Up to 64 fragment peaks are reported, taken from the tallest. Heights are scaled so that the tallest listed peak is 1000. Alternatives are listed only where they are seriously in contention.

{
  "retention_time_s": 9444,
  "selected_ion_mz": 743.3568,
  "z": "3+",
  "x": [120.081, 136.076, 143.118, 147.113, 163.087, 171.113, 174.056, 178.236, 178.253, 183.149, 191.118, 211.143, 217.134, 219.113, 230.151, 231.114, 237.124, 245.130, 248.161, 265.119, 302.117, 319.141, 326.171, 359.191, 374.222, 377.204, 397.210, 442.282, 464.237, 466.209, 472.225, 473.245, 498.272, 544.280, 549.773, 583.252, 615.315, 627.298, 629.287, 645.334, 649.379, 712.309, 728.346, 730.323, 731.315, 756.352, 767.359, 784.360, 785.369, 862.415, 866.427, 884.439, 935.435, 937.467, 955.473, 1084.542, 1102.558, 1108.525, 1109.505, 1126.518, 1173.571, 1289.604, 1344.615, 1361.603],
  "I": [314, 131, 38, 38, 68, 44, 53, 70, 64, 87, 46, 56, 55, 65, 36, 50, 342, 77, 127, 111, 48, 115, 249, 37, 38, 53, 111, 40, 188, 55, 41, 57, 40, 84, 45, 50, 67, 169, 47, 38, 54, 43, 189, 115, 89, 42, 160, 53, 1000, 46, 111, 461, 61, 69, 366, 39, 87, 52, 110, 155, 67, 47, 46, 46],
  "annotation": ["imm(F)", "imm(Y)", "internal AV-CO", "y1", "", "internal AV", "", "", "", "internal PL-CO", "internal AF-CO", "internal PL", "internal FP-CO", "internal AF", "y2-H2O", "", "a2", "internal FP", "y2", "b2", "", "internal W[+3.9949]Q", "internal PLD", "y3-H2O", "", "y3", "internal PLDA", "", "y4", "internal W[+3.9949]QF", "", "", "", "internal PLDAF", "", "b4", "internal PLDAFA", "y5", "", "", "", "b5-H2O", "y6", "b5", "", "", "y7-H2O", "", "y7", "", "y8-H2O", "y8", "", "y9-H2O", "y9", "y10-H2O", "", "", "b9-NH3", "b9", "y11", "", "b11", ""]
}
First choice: TYW[+3.9949]QFPLDAFAVGTYSETK
Estimated confidence: high
Modifications: oxidation to kynurenine on W3
Elemental formula: C105H146N22O32
Monoisotopic mass: 2227.0474 Da
Share of listed intensity explained: 82%
Backbone bonds with an ion: 14 of 18
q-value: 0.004
Protein's organism: Caenorhabditis elegans

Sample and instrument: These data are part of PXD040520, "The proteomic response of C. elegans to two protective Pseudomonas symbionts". organism=Caenorhabditis elegans. The sample: material: whole body; genotype: wild type; treatment: Pseudomonas lurida MYb11; time: 12 h post L4 (young adult); medium: peptone-free medium plates. Proteolysis was carried out with trypsin. For these measurements the instrument was Orbitrap Fusion Lumos and fragmentation was done by HCD.